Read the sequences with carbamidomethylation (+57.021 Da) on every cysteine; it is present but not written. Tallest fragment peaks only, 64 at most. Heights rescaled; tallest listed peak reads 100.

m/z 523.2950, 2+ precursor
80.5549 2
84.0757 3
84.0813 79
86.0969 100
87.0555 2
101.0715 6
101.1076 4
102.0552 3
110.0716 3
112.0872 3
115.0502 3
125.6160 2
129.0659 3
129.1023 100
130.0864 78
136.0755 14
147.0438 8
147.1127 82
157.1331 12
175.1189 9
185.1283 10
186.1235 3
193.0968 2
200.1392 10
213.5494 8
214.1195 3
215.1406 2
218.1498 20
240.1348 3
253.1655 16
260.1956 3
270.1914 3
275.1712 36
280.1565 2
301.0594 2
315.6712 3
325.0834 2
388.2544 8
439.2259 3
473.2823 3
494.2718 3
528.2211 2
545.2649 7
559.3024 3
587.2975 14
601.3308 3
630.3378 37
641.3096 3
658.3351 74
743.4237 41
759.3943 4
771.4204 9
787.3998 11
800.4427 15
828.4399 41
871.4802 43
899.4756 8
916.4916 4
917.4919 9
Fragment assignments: 147.11 -> y1, 218.15 -> y2, 275.17 -> y3, 388.25 -> y4, 270.19 -> b2, 587.30 -> b5, 658.34 -> b6, 771.42 -> b7, 828.44 -> b8, 899.48 -> b9, 129.10 -> y1-H2O, 130.09 -> y1-NH3, 200.14 -> y2-H2O, 315.67 -> y7-NH3++, 253.17 -> b2-NH3, 439.23 -> b4-NH3, 641.31 -> b6-NH3, 559.30 -> a5, 630.34 -> a6, 743.42 -> a7, 800.44 -> a8, 871.48 -> a9, 101.07 -> int(GA-CO), 129.07 -> int(GA), 157.13 -> int(AI-CO), 185.13 -> int(AI), 84.08 -> imm. K-NH3, 86.10 -> imm. L/I, 101.11 -> imm. K, 102.06 -> imm. E, 112.09 -> imm. R-NH3
Sequences that fit:
1) LREGMAIGAK: 99%
PTMs: none
Formula: C44H80N14O13S
Calculated mass: 1044.5750 Da
Error: +0.4 ppm
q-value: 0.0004
Order taken from the database: L1-R2, E3-M5

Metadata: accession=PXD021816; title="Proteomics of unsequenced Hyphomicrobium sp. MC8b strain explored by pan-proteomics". The sample material stems from Hyphomicrobium sp. MC8b. Sample details: strain: MC8b; material: cells; medium: mineral minimal medium; time: exponential phase; genome: PRJEB40967. Digest: trypsin. The instrument was Q Exactive HF.